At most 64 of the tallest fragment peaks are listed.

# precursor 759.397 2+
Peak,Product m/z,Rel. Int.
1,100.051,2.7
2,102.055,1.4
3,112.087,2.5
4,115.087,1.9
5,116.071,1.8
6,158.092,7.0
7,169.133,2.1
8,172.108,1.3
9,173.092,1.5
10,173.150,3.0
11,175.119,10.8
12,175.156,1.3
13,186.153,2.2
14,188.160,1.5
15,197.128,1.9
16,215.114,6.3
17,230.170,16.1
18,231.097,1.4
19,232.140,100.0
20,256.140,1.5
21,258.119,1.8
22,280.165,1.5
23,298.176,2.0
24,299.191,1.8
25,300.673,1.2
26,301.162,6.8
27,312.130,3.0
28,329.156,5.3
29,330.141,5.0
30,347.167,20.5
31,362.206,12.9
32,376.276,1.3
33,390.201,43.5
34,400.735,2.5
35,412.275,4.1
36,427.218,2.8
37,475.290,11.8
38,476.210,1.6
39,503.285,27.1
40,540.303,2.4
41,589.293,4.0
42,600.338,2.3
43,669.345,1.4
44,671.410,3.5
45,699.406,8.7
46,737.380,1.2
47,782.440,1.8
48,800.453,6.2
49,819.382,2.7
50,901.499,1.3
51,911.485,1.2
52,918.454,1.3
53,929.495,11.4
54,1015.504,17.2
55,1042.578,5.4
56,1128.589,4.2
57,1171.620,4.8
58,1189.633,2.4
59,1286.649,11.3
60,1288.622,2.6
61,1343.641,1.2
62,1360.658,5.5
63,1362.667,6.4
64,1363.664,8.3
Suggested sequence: [TMT6plex]-C[Carbamidomethyl]LPVTELEN[Deamidated]GR (confidence 0.99)
Mods: a TMT 6/10/11-plex tag on the N-terminus, carbamidomethylation on C1 and deamidation on N9; Share of listed intensity explained: 84%; Bond coverage: 10 of 10; Protein match: Complement factor H (Cfh, Q91YB6); Position in protein: 146-156; Taxon: Rattus norvegicus; Measured neutral mass: 1516.779 Da
Peak labels:
mz,ion
102.055,Imm-E
112.087,Imm-R-NH3
158.092,y1-NH3
169.133,int(PV-CO)
175.119,y1
197.128,int(PV)
215.114,y2-NH3
230.170,intact tag
231.097,int(TE)
232.140,y2
280.165,int(PVT-H2O)
298.176,int(PVT)
329.156,y3-H2O
330.141,y3-NH3
347.167,y3
362.206,a1
390.201,b1
427.218,int(PVTE)
475.290,a2
476.210,y4
503.285,b2
540.303,int(PVTEL)
589.293,y5
600.338,b3
669.345,int(PVTELE)
671.410,a4
699.406,b4
782.440,b5-H2O
800.453,b5
819.382,y7
901.499,a6
911.485,b6-H2O
918.454,y8
929.495,b6
1015.504,y9
1042.578,b7
1128.589,y10
1171.620,b8
1286.649,b9

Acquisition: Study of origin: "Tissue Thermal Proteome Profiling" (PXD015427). The sample originates from Rattus norvegicus. The enzyme used for digestion was trypsin. Run on Q Exactive, fragmented with HCD.